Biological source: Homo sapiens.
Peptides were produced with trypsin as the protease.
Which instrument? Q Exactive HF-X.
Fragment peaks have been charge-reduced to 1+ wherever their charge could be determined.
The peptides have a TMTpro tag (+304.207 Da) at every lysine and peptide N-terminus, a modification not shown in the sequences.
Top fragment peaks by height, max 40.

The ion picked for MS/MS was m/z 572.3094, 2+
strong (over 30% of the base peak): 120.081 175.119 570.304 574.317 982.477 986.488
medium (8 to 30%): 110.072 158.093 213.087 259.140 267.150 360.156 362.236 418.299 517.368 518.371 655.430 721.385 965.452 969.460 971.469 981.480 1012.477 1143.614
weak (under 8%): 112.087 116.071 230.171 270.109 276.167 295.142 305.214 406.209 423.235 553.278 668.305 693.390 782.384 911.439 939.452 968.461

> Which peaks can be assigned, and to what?
y1 +R at 175.119, y2 +T at 276.167, y3 +F at 423.235, y4 +F at 570.304, y6 +PD at 782.384, b1 +G at 362.236, b3 +PD at 574.317, b4 +F at 721.385, y1-NH3 at 158.093, y2-NH3 at 259.140, y3-NH3 at 406.209, y4-NH3 at 553.278, y5-NH3 at 668.305, a4 at 693.390, prec at 1143.614, internal-PD at 213.087, internal-FF-CO at 267.150, internal-FF at 295.142, internal-PDF at 360.156, immonium R-NH3 at 112.087, immonium F at 120.081, tag ion at 305.214

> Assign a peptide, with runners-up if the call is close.
GPDFFTR, 98%

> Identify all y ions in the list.
y1, y2, y3, y4 and y6.

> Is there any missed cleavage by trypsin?
Missed sites: 0.